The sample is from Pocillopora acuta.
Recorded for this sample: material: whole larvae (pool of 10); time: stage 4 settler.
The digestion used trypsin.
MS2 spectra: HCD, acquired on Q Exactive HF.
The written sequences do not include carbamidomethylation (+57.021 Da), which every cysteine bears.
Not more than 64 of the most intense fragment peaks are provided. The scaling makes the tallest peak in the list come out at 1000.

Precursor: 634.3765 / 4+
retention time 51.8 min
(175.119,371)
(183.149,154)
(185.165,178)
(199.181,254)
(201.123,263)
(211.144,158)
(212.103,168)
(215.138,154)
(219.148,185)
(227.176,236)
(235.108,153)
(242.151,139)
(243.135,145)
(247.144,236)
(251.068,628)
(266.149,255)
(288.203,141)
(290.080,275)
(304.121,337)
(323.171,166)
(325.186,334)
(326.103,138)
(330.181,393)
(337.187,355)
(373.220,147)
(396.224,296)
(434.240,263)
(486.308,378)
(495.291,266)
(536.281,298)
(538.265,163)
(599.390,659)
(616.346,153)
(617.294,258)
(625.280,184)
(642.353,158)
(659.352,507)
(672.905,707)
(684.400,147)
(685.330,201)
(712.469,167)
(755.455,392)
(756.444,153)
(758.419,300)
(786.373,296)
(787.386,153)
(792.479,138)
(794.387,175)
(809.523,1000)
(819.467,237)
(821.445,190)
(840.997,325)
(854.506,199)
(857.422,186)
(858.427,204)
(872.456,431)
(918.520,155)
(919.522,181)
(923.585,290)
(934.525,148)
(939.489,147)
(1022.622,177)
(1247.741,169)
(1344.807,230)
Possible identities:
#1 VFLPNLAVPPAAPPQVNPLLLTPR (confidence 99%)
PTMs: none | Mass error: -0.6 ppm | Cleavages seen: 15 of 23
Identified fragments: 809.523 -> y7 | 672.905 -> y12^2+ | 599.390 -> y5 | 755.455 -> b7 | 486.308 -> y4 | 175.119 -> y1 | 337.187 -> PPAA internal | 325.186 -> LPN internal | 840.997 -> y16^2+ | 536.281 -> PPQVN internal | 396.224 -> PNLA internal | 923.585 -> y8 | 495.291 -> PNLAV internal | 434.240 -> PPAAP internal | 266.149 -> PPA internal | 247.144 -> b2 | 1344.807 -> y12 | 854.506 -> b8 | 219.148 -> a2 | 1022.622 -> y9 | 1247.741 -> y11 | 712.469 -> y6 | 323.171 -> PPQ internal | 934.525 -> b9-NH3 | 373.220 -> y3 | 684.400 -> b6 | 792.479 -> y15^2+